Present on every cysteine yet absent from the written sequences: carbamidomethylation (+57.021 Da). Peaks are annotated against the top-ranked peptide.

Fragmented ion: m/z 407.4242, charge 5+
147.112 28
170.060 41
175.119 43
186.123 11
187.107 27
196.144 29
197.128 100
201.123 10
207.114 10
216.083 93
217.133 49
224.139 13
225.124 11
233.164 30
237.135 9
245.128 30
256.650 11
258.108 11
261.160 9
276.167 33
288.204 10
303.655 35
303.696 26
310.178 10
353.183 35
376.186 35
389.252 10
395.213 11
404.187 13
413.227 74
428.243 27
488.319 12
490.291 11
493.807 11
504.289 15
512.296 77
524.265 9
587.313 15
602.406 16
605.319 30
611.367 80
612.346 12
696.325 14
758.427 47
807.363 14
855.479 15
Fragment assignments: [(611.367, "y5"), (512.296, "y4"), (413.227, "y3"), (758.427, "y6"), (175.119, "y1"), (353.183, "b3-17"), (276.167, "y2"), (428.243, "y7(2+)"), (855.479, "y7"), (224.139, "b2-18"), (395.213, "y3-18"), (225.124, "b2-17"), (256.650, "y4(2+)"), (207.114, "y3(2+)"), (524.265, "b9-18(2+)")]
Matches:
1. QIQLSKDHDLPFVVHTR (confidence 90%)
Modified residues: none | Elemental formula: C91H145N27O26 | Monoisotopic mass: 2032.0854 Da | Share of listed intensity explained: 39% | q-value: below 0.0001 | Protein match: TatD family hydrolase (IGS65_006160, A0AAX1K0P8) | Protein positions: 116-132 | Taxon: Streptococcus mutans

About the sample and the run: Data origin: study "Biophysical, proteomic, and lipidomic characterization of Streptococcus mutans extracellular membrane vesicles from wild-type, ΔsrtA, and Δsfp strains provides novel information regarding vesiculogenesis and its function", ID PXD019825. The analysed material came from Streptococcus mutans serotype C. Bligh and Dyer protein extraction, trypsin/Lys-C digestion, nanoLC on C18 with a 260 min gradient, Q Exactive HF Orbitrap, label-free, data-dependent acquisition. Sample details: material: cytoplasmic membrane; medium: Terleckyj defined medium; genotype: wild type. Enzymatic digestion was performed using trypsin. Tandem mass spectra were obtained on Q Exactive HF.